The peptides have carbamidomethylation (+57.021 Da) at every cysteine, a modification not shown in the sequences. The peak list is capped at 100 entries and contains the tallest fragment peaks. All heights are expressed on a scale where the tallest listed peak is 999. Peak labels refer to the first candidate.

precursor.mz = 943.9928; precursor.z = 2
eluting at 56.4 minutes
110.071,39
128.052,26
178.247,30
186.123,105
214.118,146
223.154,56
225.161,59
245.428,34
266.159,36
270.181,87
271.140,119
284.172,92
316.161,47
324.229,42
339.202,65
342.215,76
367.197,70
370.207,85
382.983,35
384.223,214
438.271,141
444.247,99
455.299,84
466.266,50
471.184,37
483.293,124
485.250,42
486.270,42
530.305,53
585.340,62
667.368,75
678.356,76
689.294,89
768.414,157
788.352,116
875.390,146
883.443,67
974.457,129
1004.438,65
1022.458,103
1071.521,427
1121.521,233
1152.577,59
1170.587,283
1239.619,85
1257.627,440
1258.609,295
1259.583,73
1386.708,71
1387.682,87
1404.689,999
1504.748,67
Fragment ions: y2 284.172; y4 530.305; y5 667.368; y6 768.414; y7 883.443; y9 1071.521; y10 1170.587; y11 1257.627; y12 1404.689; b3 270.181; b4 384.223; b5 483.293; b14 1504.748; y2-H2O 266.159; y10-H2O 1152.577; y11-H2O 1239.619; b4-NH3 367.197; b5-NH3 466.266; a5 455.299; internal VN-CO 186.123; internal VN 214.118; internal GVN 271.140; internal GVNV 370.207; internal THFV 485.250; imm H 110.071
Best candidate: LGVNVFSVSTDTHFVHK - near certain
Elemental formula: C86H131N23O25
Calculated monoisotopic mass: 1885.9686 Da
Explained intensity: 63%
Cleavages seen: 12 of 16
From protein: Alkyl hydroperoxide reductase C (ahpC, P0A0B5)
Protein positions: 66-82
Organism: Staphylococcus aureus
Observed mass: 1885.971 Da

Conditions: Material from Staphylococcus aureus was analysed. The peptides come from proteins digested with trypsin. MS instrument: Orbitrap Fusion Lumos.